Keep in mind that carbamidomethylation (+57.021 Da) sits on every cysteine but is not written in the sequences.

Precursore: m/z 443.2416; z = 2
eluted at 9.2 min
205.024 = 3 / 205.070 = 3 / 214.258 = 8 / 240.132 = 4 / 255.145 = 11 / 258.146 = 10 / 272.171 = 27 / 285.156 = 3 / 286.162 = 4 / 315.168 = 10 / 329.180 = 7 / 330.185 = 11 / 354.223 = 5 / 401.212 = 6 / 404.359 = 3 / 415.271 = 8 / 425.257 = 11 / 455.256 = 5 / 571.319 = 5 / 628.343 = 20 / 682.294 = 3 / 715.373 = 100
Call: AVSGK[+42.0106]EPR
P(correct): 99%
Runners-up: none
Precursor mass error: -3.3 ppm
Bond coverage: 5 of 7
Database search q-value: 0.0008
Species: Homo sapiens
Residues the ladder does not order: A1-V2, P7-R8
Annotated peaks: y2 +PR (272.171) | y3 +E (401.212) | y4 +K[+42.0106] (571.319) | y4^2+ (286.162) | y5 +G (628.343) | y6 +S (715.373) | b3 +AVS (258.146) | b4 +G (315.168) | y2-NH3 (255.145) | b3-H2O (240.132)

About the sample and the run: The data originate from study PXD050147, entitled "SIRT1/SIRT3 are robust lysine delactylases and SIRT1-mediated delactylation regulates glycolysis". This one is from Homo sapiens. Sample details: strain: HepG2; material: cells; health: hepatoblastoma; genotype: wild type; extract: lysine acetylation peptide enrichment (pan anti-Kac). Proteins were cut into peptides with trypsin. Tandem mass spectra were obtained on Q Exactive HF by means of HCD fragmentation.